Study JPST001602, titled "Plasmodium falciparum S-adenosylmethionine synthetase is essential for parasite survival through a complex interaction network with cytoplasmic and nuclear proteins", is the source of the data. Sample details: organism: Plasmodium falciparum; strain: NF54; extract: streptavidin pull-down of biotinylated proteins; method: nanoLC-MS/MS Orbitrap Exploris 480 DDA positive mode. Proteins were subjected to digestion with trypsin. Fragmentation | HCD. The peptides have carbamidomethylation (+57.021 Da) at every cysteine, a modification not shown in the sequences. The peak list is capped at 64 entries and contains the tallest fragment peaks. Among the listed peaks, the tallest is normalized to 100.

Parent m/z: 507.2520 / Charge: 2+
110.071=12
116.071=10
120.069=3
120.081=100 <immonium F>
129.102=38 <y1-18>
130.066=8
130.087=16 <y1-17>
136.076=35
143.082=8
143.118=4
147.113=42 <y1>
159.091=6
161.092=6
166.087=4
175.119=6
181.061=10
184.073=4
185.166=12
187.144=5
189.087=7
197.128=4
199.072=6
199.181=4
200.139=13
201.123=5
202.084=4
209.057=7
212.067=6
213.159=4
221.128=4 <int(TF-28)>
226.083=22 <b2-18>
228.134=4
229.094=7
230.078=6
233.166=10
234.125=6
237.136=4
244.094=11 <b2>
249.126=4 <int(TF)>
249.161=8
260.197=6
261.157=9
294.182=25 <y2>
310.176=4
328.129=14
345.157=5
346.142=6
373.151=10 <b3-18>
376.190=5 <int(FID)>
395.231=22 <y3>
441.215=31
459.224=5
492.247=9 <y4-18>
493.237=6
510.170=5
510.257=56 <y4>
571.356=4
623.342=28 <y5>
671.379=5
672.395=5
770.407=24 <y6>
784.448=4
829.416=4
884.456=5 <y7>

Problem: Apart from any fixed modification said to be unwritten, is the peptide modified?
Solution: Modifications to report: none.

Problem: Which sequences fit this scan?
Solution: {"ENFIDTFK": "firm, 99%"}

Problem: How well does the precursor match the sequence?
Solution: Error +2.8 ppm vs. calculated m/z 507.2506.

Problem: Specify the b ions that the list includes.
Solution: b2.

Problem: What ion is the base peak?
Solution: At m/z 120.081: immonium F, corresponding to the immonium ion of phenylalanine.